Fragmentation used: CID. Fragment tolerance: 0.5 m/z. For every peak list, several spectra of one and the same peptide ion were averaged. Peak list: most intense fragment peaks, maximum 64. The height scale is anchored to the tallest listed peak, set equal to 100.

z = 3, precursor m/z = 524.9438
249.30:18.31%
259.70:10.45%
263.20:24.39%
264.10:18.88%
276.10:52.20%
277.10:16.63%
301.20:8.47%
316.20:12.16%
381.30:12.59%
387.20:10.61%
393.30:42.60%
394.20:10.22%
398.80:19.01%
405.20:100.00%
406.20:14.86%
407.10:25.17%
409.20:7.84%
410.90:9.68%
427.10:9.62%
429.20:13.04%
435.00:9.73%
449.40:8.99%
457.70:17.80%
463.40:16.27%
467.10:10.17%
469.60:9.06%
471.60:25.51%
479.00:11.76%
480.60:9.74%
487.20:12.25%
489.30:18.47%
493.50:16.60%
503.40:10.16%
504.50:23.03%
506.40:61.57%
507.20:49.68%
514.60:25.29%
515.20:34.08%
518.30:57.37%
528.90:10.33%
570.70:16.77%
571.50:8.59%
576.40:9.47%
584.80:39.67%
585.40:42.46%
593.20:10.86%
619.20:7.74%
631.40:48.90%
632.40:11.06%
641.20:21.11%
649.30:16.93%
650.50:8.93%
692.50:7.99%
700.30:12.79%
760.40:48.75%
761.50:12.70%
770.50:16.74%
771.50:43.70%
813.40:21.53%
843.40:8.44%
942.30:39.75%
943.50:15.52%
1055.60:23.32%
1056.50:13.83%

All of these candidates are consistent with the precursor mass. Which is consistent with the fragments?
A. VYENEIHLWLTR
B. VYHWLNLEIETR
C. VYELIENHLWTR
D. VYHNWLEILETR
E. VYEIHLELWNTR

Candidate D.

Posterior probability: 99%
Ions assigned: 259.70 y4^2+; 263.20 b2; 276.10 y2; 316.20 y5^2+; 387.20 y3-18; 405.20 y3; 406.20 y3 13C; 518.30 y4; 584.80 b9^2+; 631.40 y5; 632.40 y5 13C; 649.30 b10^2+; 700.30 b5; 760.40 y6; 761.50 y6 13C; 813.40 b6; 942.30 b7; 1055.60 b8; 1056.50 b8 13C